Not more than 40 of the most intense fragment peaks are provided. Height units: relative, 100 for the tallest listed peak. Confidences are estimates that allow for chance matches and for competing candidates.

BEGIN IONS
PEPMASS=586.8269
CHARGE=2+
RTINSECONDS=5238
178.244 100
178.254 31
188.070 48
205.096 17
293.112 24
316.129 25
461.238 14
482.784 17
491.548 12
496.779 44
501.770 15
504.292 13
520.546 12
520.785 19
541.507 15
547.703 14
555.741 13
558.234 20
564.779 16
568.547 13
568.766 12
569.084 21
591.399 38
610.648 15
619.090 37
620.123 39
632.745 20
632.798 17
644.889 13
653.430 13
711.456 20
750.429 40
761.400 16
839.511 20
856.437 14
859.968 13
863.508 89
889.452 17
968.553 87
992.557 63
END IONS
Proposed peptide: IGLQKLWEW
Certainty: firm, 99%
Next best: none in contention
Mods: none | Elemental formula: C58H85N13O13 | Calculated monoisotopic mass: 1171.6390 Da | Matched intensity: 19% | Bond coverage: 6 of 8 | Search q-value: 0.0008 | Source protein: Mediator of RNA polymerase II transcription subunit 13-like (MED13L, Q71F56) | Protein's organism: Homo sapiens | Neutral mass: 1171.639 Da | Order not fixed by the main ion series: I1-G2, K5-L6
Fragment ions:
m/z 205.10: y1
m/z 761.40: y5
m/z 889.45: y6
m/z 501.77: y7++
m/z 653.43: b6
m/z 839.51: b7
m/z 968.55: b8
m/z 316.13: y2-H2O
Further peaks fit a co-eluting peptide: SRLFFVIEY [z=2] - b4 504.29, b6 750.43, b7 863.51, b8 992.56

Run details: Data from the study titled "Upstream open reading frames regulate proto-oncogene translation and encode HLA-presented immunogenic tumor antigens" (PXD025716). Species: Homo sapiens. The sample: material: CD34-enriched hematopoietic progenitor cells from mobilized blood; clinical group: benign (no hematological malignancy); extract: HLA class I peptides (W6/32 immunoaffinity); method: nano-LC-MS/MS, Orbitrap Fusion Lumos, CID, positive. Digestion protocol: none (no protease). The fragmentation method was CID.